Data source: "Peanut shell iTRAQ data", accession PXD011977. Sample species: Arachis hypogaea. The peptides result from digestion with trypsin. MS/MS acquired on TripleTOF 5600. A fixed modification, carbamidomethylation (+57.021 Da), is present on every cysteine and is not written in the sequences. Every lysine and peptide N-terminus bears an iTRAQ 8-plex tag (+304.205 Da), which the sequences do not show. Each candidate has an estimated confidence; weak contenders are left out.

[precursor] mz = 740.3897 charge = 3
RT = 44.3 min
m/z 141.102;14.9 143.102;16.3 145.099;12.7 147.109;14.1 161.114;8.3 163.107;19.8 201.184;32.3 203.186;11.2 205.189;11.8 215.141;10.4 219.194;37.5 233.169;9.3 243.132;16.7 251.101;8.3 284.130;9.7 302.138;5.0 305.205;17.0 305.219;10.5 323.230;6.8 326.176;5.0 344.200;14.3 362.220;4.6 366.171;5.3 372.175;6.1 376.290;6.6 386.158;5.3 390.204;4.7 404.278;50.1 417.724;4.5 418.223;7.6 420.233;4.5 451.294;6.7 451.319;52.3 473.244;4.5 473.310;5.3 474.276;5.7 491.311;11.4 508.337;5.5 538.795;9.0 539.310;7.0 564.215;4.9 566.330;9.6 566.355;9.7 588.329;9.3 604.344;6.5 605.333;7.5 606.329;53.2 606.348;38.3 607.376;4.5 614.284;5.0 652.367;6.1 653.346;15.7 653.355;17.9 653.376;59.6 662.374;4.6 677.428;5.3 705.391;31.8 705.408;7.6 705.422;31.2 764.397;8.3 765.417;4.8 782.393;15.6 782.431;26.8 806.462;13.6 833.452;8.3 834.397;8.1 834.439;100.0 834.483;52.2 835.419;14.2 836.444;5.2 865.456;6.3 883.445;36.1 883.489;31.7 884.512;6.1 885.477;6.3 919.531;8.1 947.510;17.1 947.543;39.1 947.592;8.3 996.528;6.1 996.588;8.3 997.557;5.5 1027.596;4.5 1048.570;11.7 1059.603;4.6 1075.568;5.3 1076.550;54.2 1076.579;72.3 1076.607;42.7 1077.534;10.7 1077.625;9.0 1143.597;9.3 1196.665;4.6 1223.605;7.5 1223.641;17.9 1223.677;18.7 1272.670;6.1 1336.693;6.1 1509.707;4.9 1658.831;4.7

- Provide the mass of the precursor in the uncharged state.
  2218.147 Da; that is (m/z − 1.00728) times 3.

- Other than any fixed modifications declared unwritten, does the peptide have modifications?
  None.

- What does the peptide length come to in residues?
  14 residues long.

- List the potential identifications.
  VSDVELEFLTESDK [99%]

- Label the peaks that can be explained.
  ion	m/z
ELE internal	372.18
a(1)	376.29
LEF internal	390.20
b(1)	404.28
y(1)	451.32
b(2)-H2O	473.31
b(2)	491.31
y(2)	566.36
b(3)-H2O	588.33
b(3)	606.35
y(3)	653.38
b(4)	705.41
y(4)-H2O	764.40
y(4)	782.43
a(5)	806.46
b(5)	834.44
y(5)-H2O	865.46
b(6)	947.54
b(7)	1076.58
y(7)	1143.60
b(8)	1223.64
y(8)	1272.67